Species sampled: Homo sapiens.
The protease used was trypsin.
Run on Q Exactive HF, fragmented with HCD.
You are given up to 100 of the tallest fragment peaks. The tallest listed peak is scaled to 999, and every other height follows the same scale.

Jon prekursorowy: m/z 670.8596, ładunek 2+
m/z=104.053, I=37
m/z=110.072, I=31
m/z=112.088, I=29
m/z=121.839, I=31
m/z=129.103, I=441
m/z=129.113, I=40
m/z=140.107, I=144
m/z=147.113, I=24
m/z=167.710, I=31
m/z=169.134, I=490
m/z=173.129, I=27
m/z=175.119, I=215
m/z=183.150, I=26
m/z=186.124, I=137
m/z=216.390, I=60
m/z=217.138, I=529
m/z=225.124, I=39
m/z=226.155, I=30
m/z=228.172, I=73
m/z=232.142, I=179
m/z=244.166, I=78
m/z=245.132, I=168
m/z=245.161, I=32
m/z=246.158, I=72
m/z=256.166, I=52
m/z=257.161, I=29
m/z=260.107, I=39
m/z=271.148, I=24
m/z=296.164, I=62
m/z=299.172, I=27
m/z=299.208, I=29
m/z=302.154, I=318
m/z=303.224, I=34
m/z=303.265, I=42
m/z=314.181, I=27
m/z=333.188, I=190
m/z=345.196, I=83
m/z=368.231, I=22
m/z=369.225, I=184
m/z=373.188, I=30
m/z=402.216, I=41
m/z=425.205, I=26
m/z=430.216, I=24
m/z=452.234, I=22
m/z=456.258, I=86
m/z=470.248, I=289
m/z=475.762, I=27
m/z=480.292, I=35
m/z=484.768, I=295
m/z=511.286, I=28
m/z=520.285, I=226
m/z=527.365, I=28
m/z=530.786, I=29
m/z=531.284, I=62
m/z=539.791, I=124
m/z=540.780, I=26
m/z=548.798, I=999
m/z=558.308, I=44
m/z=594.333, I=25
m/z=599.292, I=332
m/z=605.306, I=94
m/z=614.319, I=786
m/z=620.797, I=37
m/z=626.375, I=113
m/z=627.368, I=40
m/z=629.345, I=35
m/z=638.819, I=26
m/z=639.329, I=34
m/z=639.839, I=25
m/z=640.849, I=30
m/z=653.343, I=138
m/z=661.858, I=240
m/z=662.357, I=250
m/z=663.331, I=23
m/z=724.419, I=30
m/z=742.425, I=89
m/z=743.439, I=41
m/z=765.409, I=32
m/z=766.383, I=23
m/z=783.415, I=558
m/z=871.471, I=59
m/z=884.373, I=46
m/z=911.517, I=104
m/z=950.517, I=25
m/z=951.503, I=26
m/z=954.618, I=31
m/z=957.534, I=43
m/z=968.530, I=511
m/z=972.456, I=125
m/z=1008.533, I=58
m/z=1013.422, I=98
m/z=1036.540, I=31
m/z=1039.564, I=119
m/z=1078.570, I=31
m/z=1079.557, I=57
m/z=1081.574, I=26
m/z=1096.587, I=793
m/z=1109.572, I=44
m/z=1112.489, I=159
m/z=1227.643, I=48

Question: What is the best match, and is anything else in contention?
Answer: LMGAGKK(+56.03)EHTGR, 90%

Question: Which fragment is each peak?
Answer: 548.798 y10^2+ | 1096.587 y10 | 614.319 y11^2+ | 783.415 y6 | 217.138 a2 | 968.530 y8 | 599.292 y5 | 302.154 b3 | 484.768 y8^2+ | 470.248 y4 | 662.357 parent-18^2+ 13C | 661.858 parent-18^2+ | 520.285 y9^2+ | 175.119 y1 | 333.188 y3 | 232.142 y2 | 245.132 b2 | 186.124 GK internal | 539.791 y10-18^2+ | 1039.564 y9 | 742.425 b7 | 456.258 y7^2+ | 345.196 a4 | 871.471 b8 | 1008.533 b9 | 1079.557 y10-17 | 558.308 b6 | 1109.572 b10 | 402.216 a5 | 129.113 Imm-R | 260.107 MGA internal | 104.053 Imm-M | 765.409 y6-18 | 1078.570 y10-18 | 110.072 Imm-H | 373.188 b4 | 724.419 b7-18 | 257.161 AGK internal | 112.088 Imm-R-17 | 511.286 y9-18^2+ | 314.181 GAGK internal | 475.762 y8-18^2+ | 951.503 y8-17 | 950.517 y8-18 | 430.216 b5 | 271.148 b6-17^2+ | 766.383 y6-17 | 452.234 y4-18

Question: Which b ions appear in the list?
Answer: b2, b3, b4, b5, b6, b7, b8, b9 and b10.

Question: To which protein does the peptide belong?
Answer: Small acidic protein (SMAP, O00193), residues 44 to 55.

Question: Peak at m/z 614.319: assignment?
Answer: The peak at m/z 614.319 is the ion y11^2+, which here means the last 11 residues (MGAGKKEHTGR), charge 2+.

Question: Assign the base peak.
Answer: The ion y10^2+ gives the peak at m/z 548.798; it corresponds to the last 10 residues (GAGKKEHTGR), charge 2+.